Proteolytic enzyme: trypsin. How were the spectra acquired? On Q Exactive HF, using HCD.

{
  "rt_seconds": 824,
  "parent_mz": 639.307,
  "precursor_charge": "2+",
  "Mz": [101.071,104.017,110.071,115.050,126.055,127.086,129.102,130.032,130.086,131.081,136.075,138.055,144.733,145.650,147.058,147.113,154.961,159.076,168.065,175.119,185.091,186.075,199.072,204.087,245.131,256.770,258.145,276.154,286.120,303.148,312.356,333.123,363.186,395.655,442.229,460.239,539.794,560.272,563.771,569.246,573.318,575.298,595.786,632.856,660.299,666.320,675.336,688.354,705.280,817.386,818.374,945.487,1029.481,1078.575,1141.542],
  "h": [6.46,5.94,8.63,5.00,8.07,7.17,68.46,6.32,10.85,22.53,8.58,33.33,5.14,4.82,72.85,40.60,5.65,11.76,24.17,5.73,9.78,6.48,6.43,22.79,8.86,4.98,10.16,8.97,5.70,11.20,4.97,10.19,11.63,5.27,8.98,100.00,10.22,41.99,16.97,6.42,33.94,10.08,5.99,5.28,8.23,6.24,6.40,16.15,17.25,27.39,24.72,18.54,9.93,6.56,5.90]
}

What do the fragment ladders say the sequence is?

Taking the precursor at m/z 639.307 with its charge of 2+, we get a neutral mass of 1276.599 Da.

For the y series, read from the C-terminus and start from water plus a proton (19.018):
y1 147.113: +128.095 = K
y2 276.154: +129.041 = E
y3 363.186: +87.032 = S
y4 460.239: +97.053 = P
y5 573.318: +113.079 = L/I
y6 688.354: +115.036 = D
y7 817.386: +129.032 = E
y8 945.487: +128.101 = K
Interval from the last y ion to the full peptide (MH+): 332.12 = a gap, left open

Series: b; read from: N-terminus; start: a proton (1.007):
b2 159.076: +158.069 = perhaps A + S, or G + T (order unknown)
b? 333.123: +174.047 = perhaps A + C, or S + S (order unknown)
b? 705.280: +372.157 = a mass that would fit W + W
b? 818.374: +113.094 = L/I

Sequence with mass gaps: {158.069}{174.047}KEDLPSEK. I and L are not distinguished.

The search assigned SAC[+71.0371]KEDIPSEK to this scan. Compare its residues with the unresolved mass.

- SA: calculated 158.069, observed 158.069
- C[+71.0371]: calculated 174.046, observed 174.047
Calculated mass 1276.597 Da; observed 1276.599 Da.

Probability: 90%
Fragment ions: {"147.113": "y1+ +K", "276.154": "y2+ +E", "363.186": "y3+ +S", "460.239": "y4+ +P", "573.318": "y5+ +I", "688.354": "y6+ +D", "817.386": "y7+ +E", "945.487": "y8+ +K", "560.272": "y9++ +C[+71.0371]", "595.786": "y10++ +A", "159.076": "b2+ +SA", "333.123": "b3+ +C[+71.0371]", "705.280": "b6+ +KED", "818.374": "b7+ +I", "129.102": "y1-H2O+", "130.086": "y1-NH3+", "258.145": "y2-H2O+", "442.229": "y4-H2O+", "131.081": "a2+", "185.091": "PS internal", "303.148": "C[+71.0371]K internal"}